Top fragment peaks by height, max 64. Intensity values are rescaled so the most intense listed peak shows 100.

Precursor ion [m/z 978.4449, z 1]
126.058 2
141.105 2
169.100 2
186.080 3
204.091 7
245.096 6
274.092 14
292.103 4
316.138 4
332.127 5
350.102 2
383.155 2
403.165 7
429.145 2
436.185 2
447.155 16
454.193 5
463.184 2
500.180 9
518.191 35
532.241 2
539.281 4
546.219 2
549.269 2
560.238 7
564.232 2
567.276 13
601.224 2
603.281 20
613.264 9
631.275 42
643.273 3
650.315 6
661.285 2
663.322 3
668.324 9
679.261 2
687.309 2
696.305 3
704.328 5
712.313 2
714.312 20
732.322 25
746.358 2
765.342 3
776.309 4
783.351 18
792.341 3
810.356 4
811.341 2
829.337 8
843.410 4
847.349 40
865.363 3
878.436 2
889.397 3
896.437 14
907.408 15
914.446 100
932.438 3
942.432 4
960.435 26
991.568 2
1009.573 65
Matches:
1) APM(ox)SDLTDL [0.99]
Modified residues: oxidation on M3
Calculated monoisotopic mass: 977.4376 Da
Error: +0.1 ppm
Explained intensity: 72%
Bond coverage: 8 of 8
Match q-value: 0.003
Protein match: Proliferation marker protein Ki-67 (MKI67, P46013)
Protein positions: 959-967
Peak assignments: precursor-CH4SO = 914.45; b6 = 631.28; b8 = 847.35; b5 = 518.19; precursor-H2O = 960.44; b7 = 732.32; b7-H2O = 714.31; a6 = 603.28; b8-CH4SO = 783.35; int. PM(ox)SD = 447.16; y8 = 907.41; b6-CH4SO = 567.28; b6-H2O = 613.26; b7-CH4SO = 668.32; b5-H2O = 500.18; b8-H2O = 829.34; b4 = 403.17; int. PM(ox)SDL = 560.24; int. PM(ox)S = 332.13; a7 = 704.33; b5-CH4SO = 454.19; y7 = 810.36; y8-CH4SO = 843.41; y7-H2O = 792.34; y6 = 663.32; y8-H2O = 889.40; int. PM(ox)SDLT = 661.29; int. M(ox)SD = 350.10; int. M(ox)SDL = 463.18; y7-CH4SO = 746.36; a2 = 141.11

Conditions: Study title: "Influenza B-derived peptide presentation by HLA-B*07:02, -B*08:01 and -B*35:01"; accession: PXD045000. The specimen is from Homo sapiens. Sample details: strain: C1R.B*07:02; material: B-lymphoblastoid cells; genotype: transfected with HLA-B*07:02; treatment: uninfected; extract: HLA class I peptides immunopurified with W6/32 antibody; fraction: pool 9. There was no protease digestion in this experiment. Note that the instrument was Q Exactive.